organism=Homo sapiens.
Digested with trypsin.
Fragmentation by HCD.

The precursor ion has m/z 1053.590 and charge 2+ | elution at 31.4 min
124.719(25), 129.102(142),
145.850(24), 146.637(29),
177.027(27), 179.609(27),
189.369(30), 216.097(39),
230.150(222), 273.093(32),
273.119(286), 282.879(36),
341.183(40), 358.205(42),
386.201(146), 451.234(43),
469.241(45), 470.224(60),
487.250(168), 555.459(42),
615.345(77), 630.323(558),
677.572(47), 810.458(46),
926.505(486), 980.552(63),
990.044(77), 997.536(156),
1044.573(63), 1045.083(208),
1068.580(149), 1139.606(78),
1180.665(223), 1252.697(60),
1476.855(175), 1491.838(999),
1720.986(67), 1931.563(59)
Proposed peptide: TNGLTKPAALAAAPAKPGGAGGSK (very high)
Modifications: none; Formula: C91H156N28O29; Matched intensity: 89%; Backbone bonds with an ion: 12 of 23; Source protein: Cullin-4A (CUL4A, Q13619); Location: 18-41; Protein's organism: Homo sapiens; Observed mass: 2105.165 Da; Residues the ladder does not order: T1-N2, P7-A9, P14-K16, P17-S23
Fragment ions:
- y1-H2O, 129.10
- b2, 216.10
- internal TK, 230.15
- b3, 273.12
- b4, 386.20
- b5-H2O, 469.24
- b5-NH3, 470.22
- b5, 487.25
- b6, 615.35
- y8, 630.32
- y19++, 810.46
- y11, 926.51
- b23++, 980.55
- y12, 997.54
- parent-H2O++, 1044.57
- parent-NH3++, 1045.08
- y13, 1068.58
- y14, 1139.61
- b13, 1180.67
- y15, 1252.70
- b16, 1476.86
- y18, 1491.84
- y20, 1720.99